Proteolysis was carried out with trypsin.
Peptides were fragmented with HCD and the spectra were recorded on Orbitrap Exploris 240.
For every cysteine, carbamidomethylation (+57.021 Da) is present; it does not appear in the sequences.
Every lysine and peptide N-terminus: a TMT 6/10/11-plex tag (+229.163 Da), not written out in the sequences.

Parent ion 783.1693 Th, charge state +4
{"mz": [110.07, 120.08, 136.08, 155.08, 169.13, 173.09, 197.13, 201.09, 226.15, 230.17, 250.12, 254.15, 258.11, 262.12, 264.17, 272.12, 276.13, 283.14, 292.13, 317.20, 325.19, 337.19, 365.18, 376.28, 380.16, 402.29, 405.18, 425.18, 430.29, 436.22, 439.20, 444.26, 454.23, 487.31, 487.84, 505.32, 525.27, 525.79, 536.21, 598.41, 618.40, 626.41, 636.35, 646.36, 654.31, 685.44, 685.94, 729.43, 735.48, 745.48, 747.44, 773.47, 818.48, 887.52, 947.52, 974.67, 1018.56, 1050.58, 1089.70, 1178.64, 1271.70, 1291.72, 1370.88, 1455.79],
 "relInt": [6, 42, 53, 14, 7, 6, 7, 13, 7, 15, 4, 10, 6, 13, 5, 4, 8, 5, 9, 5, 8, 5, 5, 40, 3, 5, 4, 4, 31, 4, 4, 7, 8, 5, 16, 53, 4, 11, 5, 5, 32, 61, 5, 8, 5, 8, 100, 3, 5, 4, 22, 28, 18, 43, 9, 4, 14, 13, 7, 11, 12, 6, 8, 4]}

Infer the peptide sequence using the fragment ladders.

The precursor at m/z 783.1693, charge 4+, has a neutral mass of 3128.648 Da.

y-ion ladder, read starting at the C-terminus, from H2O plus a proton (19.018):
y1 376.28: +357.26 = K(+229.16)
y2 505.32: +129.04 = E
y3 618.40: +113.08 = L/I
y4 747.44: +129.04 = E
y5 818.48: +71.04 = A
y6 947.52: +129.04 = E
y7 1018.56: +71.04 = A
y(n) 1271.70: +253.14 = a gap that fits P + R (order open)
Gap between the last y ion and the whole peptide (MH+): 1857.96 = residues left unassigned

Beginning at a proton (1.007), read the b ions from the N-terminus:
b1 317.20: +316.19 = S with the terminal +229.16
b2 430.29: +113.09 = L/I
b4 626.41: +196.12 = a gap that fits P + V (order open)
b5 773.47: +147.06 = F
b6 887.52: +114.05 = N
b7 1050.58: +163.06 = Y
b8 1178.64: +128.06 = Q
b9 1291.72: +113.08 = L/I

Joining the ladders at b 1291.72 and y 1271.70: 567.24 = residues left unassigned

Result: SL[196.12]FNYQL[567.24][253.14]AEAELEK, incomplete where a mass is shown. L = Leu or Ile.

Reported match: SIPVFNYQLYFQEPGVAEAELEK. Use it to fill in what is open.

196.12: PV, 196.121 by calculation
567.24: YFQE, 567.233 by calculation
253.14: PGV, 253.143 by calculation
The peptide's calculated mass is 3128.648 Da.

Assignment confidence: almost certain, 99%
Fragment matches: [(120.08, "imm(F)"), (136.08, "imm(Y)"), (155.08, "internal-PG"), (169.13, "internal-PV-CO"), (173.09, "internal-AE-CO"), (197.13, "internal-PV"), (201.09, "internal-AE"), (230.17, "intact tag"), (254.15, "internal-PGV"), (258.11, "internal-QE"), (262.12, "internal-FN"), (272.12, "internal-AEA"), (276.13, "internal-FQ"), (292.13, "internal-YQ"), (317.20, "b1"), (325.19, "internal-PGVA"), (376.28, "y1"), (402.29, "a2"), (405.18, "internal-FQE"), (425.18, "internal-FNY"), (430.29, "b2"), (439.20, "internal-YFQ"), (454.23, "internal-PGVAE"), (487.31, "y2-H2O"), (505.32, "y2"), (525.27, "internal-PGVAEA"), (598.41, "a4"), (618.40, "y3"), (626.41, "b4"), (636.35, "y10++"), (729.43, "y4-H2O"), (745.48, "a5"), (747.44, "y4"), (773.47, "b5"), (818.48, "y5"), (887.52, "b6"), (947.52, "y6"), (1018.56, "y7"), (1050.58, "b7"), (1178.64, "b8"), (1271.70, "y10"), (1291.72, "b9")]